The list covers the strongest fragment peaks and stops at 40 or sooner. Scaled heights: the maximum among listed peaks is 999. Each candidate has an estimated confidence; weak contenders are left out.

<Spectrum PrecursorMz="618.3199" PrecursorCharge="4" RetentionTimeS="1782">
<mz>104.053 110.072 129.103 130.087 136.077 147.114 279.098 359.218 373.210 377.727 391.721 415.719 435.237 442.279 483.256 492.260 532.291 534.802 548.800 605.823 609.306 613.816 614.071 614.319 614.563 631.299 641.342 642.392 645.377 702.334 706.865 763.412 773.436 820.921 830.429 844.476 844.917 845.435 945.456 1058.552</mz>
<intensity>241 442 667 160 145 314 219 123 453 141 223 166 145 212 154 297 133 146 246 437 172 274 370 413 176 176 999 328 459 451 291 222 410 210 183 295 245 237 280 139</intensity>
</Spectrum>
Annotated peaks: [(641.34, "b11 2+"), (129.10, "y1-H2O"), (645.38, "b5"), (373.21, "y3"), (702.33, "y6"), (110.07, "H immonium"), (605.82, "b10 2+"), (614.32, "precursor-H2O 4+ 2nd isotope"), (614.07, "precursor-H2O 4+ isotope"), (147.11, "y1"), (492.26, "b8 2+"), (706.87, "b12 2+"), (945.46, "y8"), (613.82, "precursor-H2O 4+"), (548.80, "b9 2+"), (844.92, "y15 2+"), (104.05, "M immonium"), (391.72, "b6 2+"), (763.41, "b13 2+"), (820.92, "b14 2+"), (830.43, "y7"), (631.30, "y5"), (609.31, "y16 3+"), (415.72, "y7 2+"), (130.09, "y1-NH3"), (483.26, "b8-H2O 2+"), (435.24, "b7 2+"), (1058.55, "y9"), (532.29, "b4")]
Putative peptide: FRDIIHSNINAMLDKAEEPEK
How sure: 99%
Alternative assignments: n/a
Formula: C107H172N30O35S
Calculated monoisotopic mass: 2469.2322 Da
Precursor mass error: +7.4 ppm
Cleavages seen: 15 of 20
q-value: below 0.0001
From protein: Phage shock protein A (C3Y92_03495, A0A4P6HHU5)
Order not shown by the fragments: F1-I4, P19-E20

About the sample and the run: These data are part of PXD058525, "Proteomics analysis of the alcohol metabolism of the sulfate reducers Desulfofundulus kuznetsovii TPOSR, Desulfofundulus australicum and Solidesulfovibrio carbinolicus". Sample conditions: material: cells; genotype: wild type; treatment: electron donor: methanol; dose: 20 mM; medium: sulfate basal medium with cobalt and vitamin B12; time: mid-exponential phase. The protease used was trypsin. Mass spectrometer Orbitrap Exploris 480, fragmentation HCD.